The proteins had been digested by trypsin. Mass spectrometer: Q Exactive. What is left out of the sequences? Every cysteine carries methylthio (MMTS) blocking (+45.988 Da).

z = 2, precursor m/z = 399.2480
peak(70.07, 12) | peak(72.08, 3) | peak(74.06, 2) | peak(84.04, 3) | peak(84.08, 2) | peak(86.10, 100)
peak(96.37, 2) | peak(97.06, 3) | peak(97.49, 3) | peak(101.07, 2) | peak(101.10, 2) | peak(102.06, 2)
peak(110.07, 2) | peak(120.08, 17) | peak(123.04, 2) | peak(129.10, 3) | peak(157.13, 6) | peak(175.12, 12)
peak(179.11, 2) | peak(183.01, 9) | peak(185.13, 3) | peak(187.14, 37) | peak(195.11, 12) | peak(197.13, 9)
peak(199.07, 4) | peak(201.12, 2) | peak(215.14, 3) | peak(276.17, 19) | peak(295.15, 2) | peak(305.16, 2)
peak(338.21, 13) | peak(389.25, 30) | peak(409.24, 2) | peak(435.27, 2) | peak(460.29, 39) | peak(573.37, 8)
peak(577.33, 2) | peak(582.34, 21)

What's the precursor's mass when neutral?
796.481 Da; that is (m/z − 1.00728) times 2.

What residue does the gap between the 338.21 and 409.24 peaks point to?
Gap 71.03: alanine (A), residue mass 71.04.

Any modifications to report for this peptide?
Yes, this peptide has cyclisation to pyroglutamate on the N-terminus.

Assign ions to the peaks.
y1+: 175.12
y2+: 276.17
y3+: 389.25
y4+: 460.29
y5+: 573.37
b3+: 338.21
b4+: 409.24
a1+: 84.04
a2+: 197.13
internal LA-CO: 157.13
internal LA: 185.13
internal LT-CO: 187.14
internal LT: 215.14
immonium T: 74.06
immonium L/I: 86.10
immonium Q: 101.07

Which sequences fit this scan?
  (-17.03)-QLLALTR (prob. 99%)

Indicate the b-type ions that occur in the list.
b3 and b4.

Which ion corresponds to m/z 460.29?
Peak m/z 460.29 -> y4+: the last 4 residues (ALTR), charge 1+.

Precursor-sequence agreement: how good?
Theoretical m/z = 399.2476, thus error = +1.0 ppm.

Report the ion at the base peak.
You are looking at immonium L/I at m/z 86.10, which corresponds to the immonium ion of leucine or isoleucine.